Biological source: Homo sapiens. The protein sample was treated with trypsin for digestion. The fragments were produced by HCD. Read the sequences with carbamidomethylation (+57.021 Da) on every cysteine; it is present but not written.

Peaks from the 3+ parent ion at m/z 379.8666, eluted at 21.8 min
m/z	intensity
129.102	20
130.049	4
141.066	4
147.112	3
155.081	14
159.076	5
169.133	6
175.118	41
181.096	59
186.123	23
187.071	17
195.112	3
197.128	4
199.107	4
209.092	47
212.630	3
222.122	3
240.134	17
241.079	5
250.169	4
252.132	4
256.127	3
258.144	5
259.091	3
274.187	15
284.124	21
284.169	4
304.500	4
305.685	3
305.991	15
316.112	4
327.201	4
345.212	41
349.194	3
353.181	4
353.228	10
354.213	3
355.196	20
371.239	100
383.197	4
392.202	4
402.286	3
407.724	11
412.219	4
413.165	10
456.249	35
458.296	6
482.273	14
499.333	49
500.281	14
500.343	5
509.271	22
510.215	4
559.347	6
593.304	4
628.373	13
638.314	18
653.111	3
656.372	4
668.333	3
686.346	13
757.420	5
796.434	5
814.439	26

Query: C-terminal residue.
The residue is lysine (K).

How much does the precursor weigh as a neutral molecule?
The m/z less the proton mass (1.00728), all multiplied by 3, is 1136.578 Da.

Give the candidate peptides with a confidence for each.
EPPGEEPVRK - confident, 99%

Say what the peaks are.
129.102 y1-H2O; 147.112 y1; 199.107 a2; 209.092 b2-H2O; 250.169 y4++; 252.132 int(PPG); 284.124 int(PGE); 304.500 y8+++; 305.685 y5-H2O++; 316.112 int(GEE); 353.228 int(PVR); 402.286 y3; 407.724 y7++; 413.165 int(PGEE); 456.249 y8++; 482.273 int(EPVR); 499.333 y4; 510.215 b5; 628.373 y5; 757.420 y6; 796.434 y7-H2O; 814.439 y7